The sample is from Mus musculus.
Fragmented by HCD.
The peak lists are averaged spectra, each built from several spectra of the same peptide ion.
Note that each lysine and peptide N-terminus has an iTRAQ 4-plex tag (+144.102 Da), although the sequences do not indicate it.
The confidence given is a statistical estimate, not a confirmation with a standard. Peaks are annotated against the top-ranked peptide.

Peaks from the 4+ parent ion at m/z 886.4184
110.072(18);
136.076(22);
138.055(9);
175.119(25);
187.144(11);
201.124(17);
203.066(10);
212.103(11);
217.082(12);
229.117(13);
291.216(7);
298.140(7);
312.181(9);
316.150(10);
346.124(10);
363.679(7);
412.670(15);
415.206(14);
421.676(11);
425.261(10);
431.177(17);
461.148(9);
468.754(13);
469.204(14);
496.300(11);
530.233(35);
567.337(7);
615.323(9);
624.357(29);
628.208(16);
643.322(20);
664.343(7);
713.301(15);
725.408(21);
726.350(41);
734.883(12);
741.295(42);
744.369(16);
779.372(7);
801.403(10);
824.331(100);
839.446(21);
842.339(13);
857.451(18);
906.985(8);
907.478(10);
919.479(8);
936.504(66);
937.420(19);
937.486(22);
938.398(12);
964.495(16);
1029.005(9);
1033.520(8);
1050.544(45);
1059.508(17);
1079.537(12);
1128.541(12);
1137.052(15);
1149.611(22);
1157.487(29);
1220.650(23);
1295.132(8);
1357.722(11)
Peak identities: 175.12 = y1+ +R | 312.18 = y2+ +H | 425.26 = y3+ +L | 496.30 = y4+ +A | 567.34 = y5+ +A | 624.36 = y6+ +G | 725.41 = y7+ +T | 839.45 = y8+ +N | 936.50 = y9+ +P | 468.75 = y9++ | 1050.54 = y10+ +N | 1149.61 = y11+ +V | 1220.65 = y12+ +A | 1357.72 = y13+ +H | 857.45 = y16++ +LDQ | 906.99 = y17++ +V | 964.50 = y18++ +D | 643.32 = y18+++ | 1029.01 = y19++ +E | 1079.54 = y20++ +T | 1137.05 = y21++ +D | 628.21 = b4+ | 741.30 = b5+ +I | 842.34 = b6+ +T | 1157.49 = b9+ +ISD | 919.48 = y9-NH3+ | 1033.52 = y10-NH3+ | 734.88 = y14-NH3++ | 1128.54 = y21-NH3++ | 415.21 = b3-H3PO4+ | 530.23 = b4-H3PO4+ | 744.37 = b6-H3PO4+ | 824.33 = b6-H2O+ | 937.42 = b7-H2O+ | 938.40 = b7-NH3+ | 1059.51 = b9-H3PO4+ | 713.30 = a5+ | 201.12 = internal-IS | 203.07 = internal-SD | 212.10 = internal-NP | 217.08 = internal-DT | 229.12 = internal-DI | 298.14 = internal-ISD-H2O | 316.15 = internal-ISD | 346.12 = internal-DTE | 431.18 = internal-SDID | 461.15 = internal-DTED | 110.07 = Imm-H | 907.48 = y17++ isotope
Assignment: SNS(+79.97)DITISDIDTEDVLDQHAVNPNTGAALHR
P(correct): 60%
Could also be: S(+79.97)NSDITISDIDTEDVLDQHAVNPNTGAALHR (prob. 35%)
Organism: Mus musculus